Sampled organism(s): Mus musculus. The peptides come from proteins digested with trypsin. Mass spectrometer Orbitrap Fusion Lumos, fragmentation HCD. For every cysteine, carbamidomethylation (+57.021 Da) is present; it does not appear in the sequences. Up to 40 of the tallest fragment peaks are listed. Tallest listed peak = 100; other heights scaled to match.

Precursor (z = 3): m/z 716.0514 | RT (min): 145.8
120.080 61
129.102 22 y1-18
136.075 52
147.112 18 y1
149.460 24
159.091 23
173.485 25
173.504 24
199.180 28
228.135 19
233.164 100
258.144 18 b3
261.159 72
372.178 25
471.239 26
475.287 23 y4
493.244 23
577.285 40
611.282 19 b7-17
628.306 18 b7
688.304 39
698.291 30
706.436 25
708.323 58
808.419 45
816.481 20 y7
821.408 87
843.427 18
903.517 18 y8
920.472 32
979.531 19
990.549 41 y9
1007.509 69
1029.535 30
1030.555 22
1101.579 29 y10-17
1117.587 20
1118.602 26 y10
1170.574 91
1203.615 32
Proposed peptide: SGLNQGAISSLQSSDILNLTK [90%]
Formula: C90H156N26O34 | Monoisotopic mass: 2145.1277 Da | Precursor mass error: +2.2 ppm | Intensity explained: 18% | Source protein: E3 ubiquitin-protein ligase HECTD1 (Hectd1, Q69ZR2) | Location: 1966-1986 | Organism: Mus musculus | Precursor neutral mass: 2145.132 Da
Likely co-fragmented peptide: LFYSVLMSDVEK, 2+, precursor 715.87. Ions: b2 = 261.159, y5 = 577.285, y6 = 708.323, y7 = 821.408, y8 = 920.472, y9 = 1007.509, y10 = 1170.574